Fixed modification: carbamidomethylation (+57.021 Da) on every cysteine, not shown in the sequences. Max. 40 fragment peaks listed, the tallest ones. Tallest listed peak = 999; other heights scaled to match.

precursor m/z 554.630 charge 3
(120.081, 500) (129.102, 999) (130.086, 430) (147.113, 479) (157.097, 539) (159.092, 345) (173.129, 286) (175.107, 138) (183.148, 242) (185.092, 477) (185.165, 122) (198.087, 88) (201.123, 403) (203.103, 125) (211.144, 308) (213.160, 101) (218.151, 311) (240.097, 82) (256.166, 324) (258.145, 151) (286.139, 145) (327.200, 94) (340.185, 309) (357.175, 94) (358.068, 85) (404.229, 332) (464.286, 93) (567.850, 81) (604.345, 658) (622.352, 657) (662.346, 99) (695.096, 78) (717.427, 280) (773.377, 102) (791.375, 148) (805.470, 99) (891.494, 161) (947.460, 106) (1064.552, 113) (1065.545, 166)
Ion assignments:
* 147.113 = y1
* 218.151 = y2
* 404.229 = y3
* 604.345 = y5
* 717.427 = y6
* 891.494 = y8
* 203.103 = b2
* 129.102 = y1-H2O
* 130.086 = y1-NH3
* 201.123 = y2-NH3
* 185.092 = b2-H2O
* 286.139 = b3-H2O
* 175.107 = a2
* 183.148 = internal-PL-CO
* 211.144 = internal-PL
* 340.185 = internal-PLE
* 159.092 = imm. W
Top candidate: TTTPLEQSSLSLWAK (prob. 0.99)
Share of listed intensity explained: 59% | Bond coverage: 7 of 14

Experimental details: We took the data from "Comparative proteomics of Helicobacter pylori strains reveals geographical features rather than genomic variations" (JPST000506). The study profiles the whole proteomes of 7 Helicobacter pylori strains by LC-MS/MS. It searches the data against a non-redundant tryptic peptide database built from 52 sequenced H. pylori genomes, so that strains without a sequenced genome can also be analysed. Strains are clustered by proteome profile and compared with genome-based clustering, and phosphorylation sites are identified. Recorded for this sample: organism: Helicobacter pylori. Proteins were digested with trypsin.